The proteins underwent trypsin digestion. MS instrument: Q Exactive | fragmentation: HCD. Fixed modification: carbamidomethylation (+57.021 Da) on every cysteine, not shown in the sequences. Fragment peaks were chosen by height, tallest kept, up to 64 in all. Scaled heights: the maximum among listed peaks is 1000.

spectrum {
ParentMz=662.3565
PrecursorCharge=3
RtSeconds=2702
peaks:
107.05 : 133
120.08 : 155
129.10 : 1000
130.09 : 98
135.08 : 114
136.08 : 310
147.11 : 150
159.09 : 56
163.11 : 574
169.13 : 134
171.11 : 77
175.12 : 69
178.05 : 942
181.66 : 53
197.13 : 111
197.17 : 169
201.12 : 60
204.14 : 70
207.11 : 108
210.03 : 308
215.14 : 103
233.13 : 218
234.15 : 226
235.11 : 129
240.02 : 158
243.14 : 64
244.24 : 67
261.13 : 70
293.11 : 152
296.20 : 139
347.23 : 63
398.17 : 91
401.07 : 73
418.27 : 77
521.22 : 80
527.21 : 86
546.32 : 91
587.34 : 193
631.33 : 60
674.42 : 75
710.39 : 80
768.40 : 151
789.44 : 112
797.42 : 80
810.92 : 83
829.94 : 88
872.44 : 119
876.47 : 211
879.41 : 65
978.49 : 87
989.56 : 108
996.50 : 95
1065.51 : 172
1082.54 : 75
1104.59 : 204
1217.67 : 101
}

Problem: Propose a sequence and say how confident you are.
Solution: {"KISFYELDLSDKQALSK": "99%"}

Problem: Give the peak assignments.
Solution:
- 120.08: immonium F
- 129.10: y1-H2O
- 130.09: y1-NH3
- 136.08: immonium Y
- 147.11: y1
- 201.12: y4-NH3++
- 234.15: y2
- 347.23: y3
- 398.17: internal SFY
- 418.27: y4
- 521.22: internal YELD
- 527.21: internal SFYE
- 546.32: y5
- 674.42: y6
- 768.40: b6
- 789.44: y7
- 810.92: b14-H2O++
- 872.44: y15++
- 876.47: y8
- 978.49: b8-H2O
- 989.56: y9
- 996.50: b8
- 1104.59: y10
- 1217.67: y11

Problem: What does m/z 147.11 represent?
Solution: The peak at m/z 147.11 belongs to y1, i.e. the last residue (K), charge 1+.

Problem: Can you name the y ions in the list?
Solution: y1, y2, y3, y4, y5, y6, y7, y8, y9, y10, y11 and y15.

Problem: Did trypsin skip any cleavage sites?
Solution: 2, C-terminal to K1 and K12.

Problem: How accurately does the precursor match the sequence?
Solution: Referenced to the computed m/z of 662.3578, the error is -2.0 ppm.